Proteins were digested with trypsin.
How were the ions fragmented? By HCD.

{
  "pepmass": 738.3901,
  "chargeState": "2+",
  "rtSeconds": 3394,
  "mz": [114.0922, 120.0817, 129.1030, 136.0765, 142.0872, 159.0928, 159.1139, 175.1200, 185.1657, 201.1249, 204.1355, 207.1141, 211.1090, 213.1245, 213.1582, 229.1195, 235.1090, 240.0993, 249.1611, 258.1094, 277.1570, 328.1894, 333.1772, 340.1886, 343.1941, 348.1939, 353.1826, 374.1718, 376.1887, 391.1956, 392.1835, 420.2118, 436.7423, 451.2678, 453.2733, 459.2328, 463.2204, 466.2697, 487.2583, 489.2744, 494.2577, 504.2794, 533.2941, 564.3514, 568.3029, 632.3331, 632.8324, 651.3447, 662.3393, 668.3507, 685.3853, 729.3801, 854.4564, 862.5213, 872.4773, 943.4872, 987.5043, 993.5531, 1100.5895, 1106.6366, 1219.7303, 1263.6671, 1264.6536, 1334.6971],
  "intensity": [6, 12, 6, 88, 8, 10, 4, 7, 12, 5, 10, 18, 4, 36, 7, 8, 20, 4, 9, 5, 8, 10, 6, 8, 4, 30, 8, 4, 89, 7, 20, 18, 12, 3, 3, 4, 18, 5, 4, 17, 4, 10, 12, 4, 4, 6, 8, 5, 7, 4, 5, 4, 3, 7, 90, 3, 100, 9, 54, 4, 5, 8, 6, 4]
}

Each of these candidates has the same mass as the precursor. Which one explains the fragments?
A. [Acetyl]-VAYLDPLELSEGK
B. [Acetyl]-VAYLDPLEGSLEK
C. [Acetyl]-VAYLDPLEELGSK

Answer A: [Acetyl]-VAYLDPLELSEGK. Matched b and y ions stand at 17 for A, 15 for B and 15 for C.

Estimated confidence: 0.99
Matched peaks: 204.14: y2, 333.18: y3, 420.21: y4, 533.29: y5, 662.34: y6, 872.48: y8, 436.74: y8++, 987.50: y9, 494.26: y9++, 1100.59: y10, 632.33: y11++, 1334.70: y12, 142.09: b1, 213.12: b2, 376.19: b3, 489.27: b4, 943.49: b8, 129.10: y1-H2O, 114.09: a1, 348.19: a3, 729.38: precursor-H2O++, 201.12: internal-LS, 207.11: internal-AY-CO, 229.12: internal-LD, 235.11: internal-AY, 249.16: internal-YL-CO, 277.16: internal-YL, 340.19: internal-PLE, 392.18: internal-YLD, 453.27: internal-PLEL, 463.22: internal-AYLD, 136.08: immonium Y, 632.83: y11++ isotope